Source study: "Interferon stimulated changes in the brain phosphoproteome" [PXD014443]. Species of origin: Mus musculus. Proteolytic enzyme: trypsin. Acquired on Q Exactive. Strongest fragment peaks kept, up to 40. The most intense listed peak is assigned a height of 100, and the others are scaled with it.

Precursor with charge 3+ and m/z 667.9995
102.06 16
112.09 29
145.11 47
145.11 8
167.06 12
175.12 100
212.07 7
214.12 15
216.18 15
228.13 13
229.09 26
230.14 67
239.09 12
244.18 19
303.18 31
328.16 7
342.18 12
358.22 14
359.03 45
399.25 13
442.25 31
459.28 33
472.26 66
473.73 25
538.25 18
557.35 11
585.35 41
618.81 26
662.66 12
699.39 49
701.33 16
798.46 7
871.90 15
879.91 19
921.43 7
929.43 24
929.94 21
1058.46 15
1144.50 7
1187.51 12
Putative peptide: (itraq4)-VNNLNVEENNSGDQRR [very strong, 99%]
Elemental formula: C76[13C]3H132N29[15N]O31; Calculated monoisotopic mass: 2000.9746 Da; Share of listed intensity explained: 74%; Backbone bonds with an ion: 10 of 15; Source protein: Melanoma-associated antigen D1 (Maged1, Q9QYH6); Protein positions: 247-262; Protein's organism: Mus musculus; Order not shown by the fragments: N9-D13, Q14-R15
Fragment annotation:
- y1, 175.12
- y3 2+, 230.14
- b3, 472.26
- b5, 699.39
- intact tag, 145.11
- b4, 585.35
- y3, 459.28
- y3-NH3, 442.25
- imm(R-NH3), 112.09
- int. NN, 229.09
- y8 2+, 473.73
- b1, 244.18
- y15 2+, 879.91
- y9 2+, 538.25
- y6-NH3, 701.33
- imm(E), 102.06
- int. NV, 214.12
- a1, 216.18
- y9-NH3, 1058.46
- b2, 358.22
- int. NL, 228.13
- y10-NH3, 1187.51
- int. NNL, 342.18
- a4, 557.35
- b6, 798.46